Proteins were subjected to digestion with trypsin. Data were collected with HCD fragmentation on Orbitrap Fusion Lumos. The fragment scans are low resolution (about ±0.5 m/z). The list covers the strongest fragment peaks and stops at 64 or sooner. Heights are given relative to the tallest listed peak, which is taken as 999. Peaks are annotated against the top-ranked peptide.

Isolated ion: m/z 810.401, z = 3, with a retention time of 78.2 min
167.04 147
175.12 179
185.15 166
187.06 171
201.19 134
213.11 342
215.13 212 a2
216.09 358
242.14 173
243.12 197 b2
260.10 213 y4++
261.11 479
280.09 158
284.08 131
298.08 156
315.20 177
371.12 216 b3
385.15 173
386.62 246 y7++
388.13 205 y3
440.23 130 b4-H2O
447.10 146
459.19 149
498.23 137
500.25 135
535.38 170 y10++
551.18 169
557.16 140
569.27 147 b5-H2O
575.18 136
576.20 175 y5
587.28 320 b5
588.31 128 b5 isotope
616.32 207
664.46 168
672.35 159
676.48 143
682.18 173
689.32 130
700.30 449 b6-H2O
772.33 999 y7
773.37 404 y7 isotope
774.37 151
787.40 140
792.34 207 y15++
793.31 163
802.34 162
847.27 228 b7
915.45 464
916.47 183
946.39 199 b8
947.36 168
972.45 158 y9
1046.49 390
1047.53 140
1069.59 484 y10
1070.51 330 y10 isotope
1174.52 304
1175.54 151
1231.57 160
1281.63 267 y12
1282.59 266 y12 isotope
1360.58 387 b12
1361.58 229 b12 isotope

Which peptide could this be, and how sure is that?
ELQSEMEVMAPDPSLPVGMIQK
Reliability: almost certain
Alternatives: n/a

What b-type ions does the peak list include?
b2, b3, b5, b7, b8 and b12.

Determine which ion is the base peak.
What appears at m/z 772.33 is y7, namely the last 7 residues (PVGMIQK), charge 1+.